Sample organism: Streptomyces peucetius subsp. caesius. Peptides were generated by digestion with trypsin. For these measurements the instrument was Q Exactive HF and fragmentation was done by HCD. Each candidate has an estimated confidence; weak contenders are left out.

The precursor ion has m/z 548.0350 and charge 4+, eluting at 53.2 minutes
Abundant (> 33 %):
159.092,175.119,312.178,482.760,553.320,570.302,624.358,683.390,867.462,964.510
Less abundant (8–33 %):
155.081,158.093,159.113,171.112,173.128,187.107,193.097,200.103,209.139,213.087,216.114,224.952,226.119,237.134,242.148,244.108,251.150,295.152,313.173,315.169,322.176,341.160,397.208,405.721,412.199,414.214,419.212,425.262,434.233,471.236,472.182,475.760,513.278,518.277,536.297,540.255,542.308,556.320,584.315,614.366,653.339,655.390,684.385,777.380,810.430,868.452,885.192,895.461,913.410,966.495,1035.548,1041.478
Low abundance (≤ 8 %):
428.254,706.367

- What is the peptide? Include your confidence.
  1) LGYLHVPDMQAPGWAQIHR (almost certain)

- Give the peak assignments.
  175.119 -> y1; 312.178 -> y2; 425.262 -> y3; 553.320 -> y4; 624.358 -> y5; 810.430 -> y6; 405.721 -> y6^2; 867.462 -> y7; 434.233 -> y7^2; 964.510 -> y8; 482.760 -> y8^2; 322.176 -> y8^3; 1035.548 -> y9; 518.277 -> y9^2; 171.112 -> b2; 584.315 -> b5; 683.390 -> b6; 895.461 -> b8; 158.093 -> y1-NH3; 295.152 -> y2-NH3; 536.297 -> y4-NH3; 397.208 -> y6-NH3^2; 556.320 -> a5; 655.390 -> a6; 155.081 -> int(PG); 200.103 -> int(QA); 209.139 -> int(HV-CO); 213.087 -> int(PD); 216.114 -> int(GW-CO); 226.119 -> int(APG); 237.134 -> int(HV); 242.148 -> int(QI); 244.108 -> int(GW); 251.150 -> int(LH); 341.160 -> int(PGW); 412.199 -> int(APGW); 414.214 -> int(YLH); 471.236 -> int(GYLH); 513.278 -> int(YLHV); 540.255 -> int(PGWAQ); 653.339 -> int(PGWAQI); 159.092 -> Imm-W

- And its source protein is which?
  Tricorn protease homolog (OGH68_11550, A0ABY6I7V6), residues 875 to 893.

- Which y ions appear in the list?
  y1, y2, y3, y4, y5, y6, y7, y8 and y9.